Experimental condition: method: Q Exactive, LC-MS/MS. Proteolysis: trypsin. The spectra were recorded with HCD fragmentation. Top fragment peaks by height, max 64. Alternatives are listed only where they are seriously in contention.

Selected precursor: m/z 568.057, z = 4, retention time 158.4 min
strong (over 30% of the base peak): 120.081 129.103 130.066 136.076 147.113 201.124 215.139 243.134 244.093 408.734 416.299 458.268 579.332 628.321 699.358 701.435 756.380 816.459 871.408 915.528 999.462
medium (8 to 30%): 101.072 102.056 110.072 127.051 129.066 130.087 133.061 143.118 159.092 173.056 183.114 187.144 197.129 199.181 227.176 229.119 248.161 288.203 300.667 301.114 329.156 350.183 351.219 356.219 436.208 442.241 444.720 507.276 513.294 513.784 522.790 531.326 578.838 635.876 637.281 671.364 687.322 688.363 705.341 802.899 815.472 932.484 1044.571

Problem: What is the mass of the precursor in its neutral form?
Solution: 2268.199 Da, i.e. (m/z − 1.00728) × 4.

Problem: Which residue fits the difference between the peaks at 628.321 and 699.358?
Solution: Between the peaks lies a gap of 71.037, matching alanine (A), for which the residue mass is 71.037.

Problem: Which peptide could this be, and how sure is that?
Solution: DGRLWAGDQILEVN[+0.9840]GIDLRK (confident)

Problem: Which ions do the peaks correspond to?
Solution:
- y(1), 147.113
- y(3), 416.299
- y(4), 531.326
- y(6), 701.435
- y(6)++, 351.219
- y(7), 816.459
- y(7)++, 408.734
- y(8), 915.528
- y(8)++, 458.268
- y(9), 1044.571
- y(9)++, 522.790
- y(10)++, 579.332
- y(11)++, 635.876
- b(2), 173.056
- b(3), 329.156
- b(4), 442.241
- b(5), 628.321
- b(6), 699.358
- b(6)++, 350.183
- b(7), 756.380
- b(8), 871.408
- b(8)++, 436.208
- b(9), 999.462
- y(1)-H2O, 129.103
- y(1)-NH3, 130.087
- y(9)-H2O++, 513.784
- a(6), 671.364
- AG internal, 129.066
- IL-CO internal, 199.181
- EV-CO internal, 201.124
- LE-CO internal, 215.139
- IL internal, 227.176
- EV internal, 229.119
- LE internal, 243.134
- DQ internal, 244.093
- GDQ internal, 301.114
- ILE internal, 356.219
- GRLW internal, 513.294
- Imm-Q, 101.072
- Imm-E, 102.056
- Imm-W, 159.092